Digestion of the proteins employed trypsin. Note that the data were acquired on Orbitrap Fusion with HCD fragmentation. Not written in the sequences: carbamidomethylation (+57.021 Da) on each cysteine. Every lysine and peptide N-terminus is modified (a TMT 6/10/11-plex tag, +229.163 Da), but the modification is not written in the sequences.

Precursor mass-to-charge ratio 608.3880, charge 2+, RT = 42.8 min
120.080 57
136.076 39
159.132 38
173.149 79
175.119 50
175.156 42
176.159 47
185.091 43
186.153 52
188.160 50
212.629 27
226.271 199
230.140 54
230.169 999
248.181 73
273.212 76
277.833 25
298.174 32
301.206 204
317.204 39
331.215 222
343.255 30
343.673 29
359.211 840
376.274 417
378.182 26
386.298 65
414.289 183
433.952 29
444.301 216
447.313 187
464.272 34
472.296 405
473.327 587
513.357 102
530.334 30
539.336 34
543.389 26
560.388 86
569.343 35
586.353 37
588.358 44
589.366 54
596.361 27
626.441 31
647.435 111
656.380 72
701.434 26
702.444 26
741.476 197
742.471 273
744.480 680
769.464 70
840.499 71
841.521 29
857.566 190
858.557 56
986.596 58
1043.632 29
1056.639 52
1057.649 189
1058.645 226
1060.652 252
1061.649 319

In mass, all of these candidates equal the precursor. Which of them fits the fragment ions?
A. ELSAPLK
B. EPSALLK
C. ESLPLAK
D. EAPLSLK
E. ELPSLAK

E (ELPSLAK).

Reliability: confident
Fragment assignments: 185.091 = int. PS, 230.169 = tag ion, 298.174 = int. LPS, 331.215 = a(1), 359.211 = b(1), 376.274 = y(1), 444.301 = a(2), 447.313 = y(2), 472.296 = b(2), 560.388 = y(3), 569.343 = b(3), 647.435 = y(4), 656.380 = b(4), 744.480 = y(5), 769.464 = b(5), 840.499 = b(6), 857.566 = y(6)